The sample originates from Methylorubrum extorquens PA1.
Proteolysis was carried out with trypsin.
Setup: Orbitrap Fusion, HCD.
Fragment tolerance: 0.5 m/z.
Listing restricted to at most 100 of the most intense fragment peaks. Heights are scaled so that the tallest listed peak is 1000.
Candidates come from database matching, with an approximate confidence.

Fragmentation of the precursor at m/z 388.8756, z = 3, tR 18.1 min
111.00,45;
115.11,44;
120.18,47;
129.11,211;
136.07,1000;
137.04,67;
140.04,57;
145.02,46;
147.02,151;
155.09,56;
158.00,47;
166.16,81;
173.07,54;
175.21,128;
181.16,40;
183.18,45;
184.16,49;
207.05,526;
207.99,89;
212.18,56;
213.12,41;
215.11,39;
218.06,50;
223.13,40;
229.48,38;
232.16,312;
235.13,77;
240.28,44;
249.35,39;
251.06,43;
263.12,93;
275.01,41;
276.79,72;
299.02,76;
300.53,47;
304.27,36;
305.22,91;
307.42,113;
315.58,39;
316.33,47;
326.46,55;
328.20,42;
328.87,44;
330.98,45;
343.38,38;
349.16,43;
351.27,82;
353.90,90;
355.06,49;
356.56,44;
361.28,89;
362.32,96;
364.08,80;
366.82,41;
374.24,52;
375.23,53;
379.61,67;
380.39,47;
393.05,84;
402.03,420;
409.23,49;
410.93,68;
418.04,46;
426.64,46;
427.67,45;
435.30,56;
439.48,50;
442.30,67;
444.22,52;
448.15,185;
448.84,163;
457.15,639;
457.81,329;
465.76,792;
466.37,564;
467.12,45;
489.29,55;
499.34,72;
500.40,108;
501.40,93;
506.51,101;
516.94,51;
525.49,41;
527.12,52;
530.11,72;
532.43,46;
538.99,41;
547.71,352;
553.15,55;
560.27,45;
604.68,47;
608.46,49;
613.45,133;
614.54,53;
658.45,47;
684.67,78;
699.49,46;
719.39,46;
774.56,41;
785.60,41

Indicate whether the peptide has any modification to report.
No, nothing to report.

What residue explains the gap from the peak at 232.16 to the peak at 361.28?
Gap 129.12: glutamate (E), residue mass 129.04.

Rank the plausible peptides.
AYQTALREGR 99%

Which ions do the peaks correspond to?
136.07: immonium Y; 175.21: y1; 207.05: a2; 232.16: y2; 235.13: b2; 351.27: y6^2; 361.28: y3; 402.03: y7^2; 465.76: y8^2; 500.40: y4-NH3; 547.71: y9^2; 613.45: y5-NH3; 614.54: y5-NH3 isotope

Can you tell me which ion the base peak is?
The peak at m/z 136.07 comes from immonium Y, that is, the immonium ion of tyrosine.

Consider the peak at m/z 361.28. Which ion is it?
m/z: 361.28 | Ion: y3 | Description: the last 3 residues (EGR), charge 1+